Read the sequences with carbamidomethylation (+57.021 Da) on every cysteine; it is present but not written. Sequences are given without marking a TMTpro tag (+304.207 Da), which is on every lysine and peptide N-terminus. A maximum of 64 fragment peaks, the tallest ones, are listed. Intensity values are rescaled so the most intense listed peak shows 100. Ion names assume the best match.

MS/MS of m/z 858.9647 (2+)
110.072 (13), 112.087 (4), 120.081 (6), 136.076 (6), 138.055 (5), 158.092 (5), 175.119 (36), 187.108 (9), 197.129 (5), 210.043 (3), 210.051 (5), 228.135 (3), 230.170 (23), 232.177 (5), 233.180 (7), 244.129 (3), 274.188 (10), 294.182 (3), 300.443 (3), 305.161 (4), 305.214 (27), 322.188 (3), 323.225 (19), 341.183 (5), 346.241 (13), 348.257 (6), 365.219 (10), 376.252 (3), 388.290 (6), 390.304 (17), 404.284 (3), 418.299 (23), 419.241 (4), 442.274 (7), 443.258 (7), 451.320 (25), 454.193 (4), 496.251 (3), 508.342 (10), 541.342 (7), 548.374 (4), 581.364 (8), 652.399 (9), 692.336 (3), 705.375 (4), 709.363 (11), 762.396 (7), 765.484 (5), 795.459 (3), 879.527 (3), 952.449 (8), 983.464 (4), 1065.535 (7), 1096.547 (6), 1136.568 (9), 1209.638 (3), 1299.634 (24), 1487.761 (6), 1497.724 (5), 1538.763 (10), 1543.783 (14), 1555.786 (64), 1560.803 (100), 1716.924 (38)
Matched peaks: 112.09 R-NH3 immonium | 120.08 F immonium | 136.08 Y immonium | 158.09 y1-NH3 | 175.12 y1 | 305.16 y2-NH3 | 305.21 whole tag | 322.19 y2 | 390.30 a1 | 418.30 b1 | 496.25 y4 | 581.36 b2 | 652.40 b3 | 692.34 y6-NH3 | 709.36 y6 | 765.48 b4 | 879.53 b5 | 952.45 y8 | 1065.54 y9 | 1136.57 y10 | 1299.63 y11 | 1716.92 p
Top hit: IYALNENVSSFR
Estimated probability: 0.99
Competing matches: -
Mods: only the fixed ones
Share of listed intensity explained: 36%
Cleavages seen: 9 of 11
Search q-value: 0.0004
Source protein: UV radiation resistance-associated gene protein (UVRAG, Q9P2Y5)
Precursor neutral mass: 1715.915 Da
Order not fixed by the main ion series: N7-V8

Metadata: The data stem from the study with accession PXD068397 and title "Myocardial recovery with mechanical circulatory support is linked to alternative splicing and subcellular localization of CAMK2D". The sample was taken from Homo sapiens. Protease: trypsin. Acquisition instrument: Q Exactive HF-X. The peak lists were processed by MaxQuant, which moves fragments of known charge to their 1+ m/z.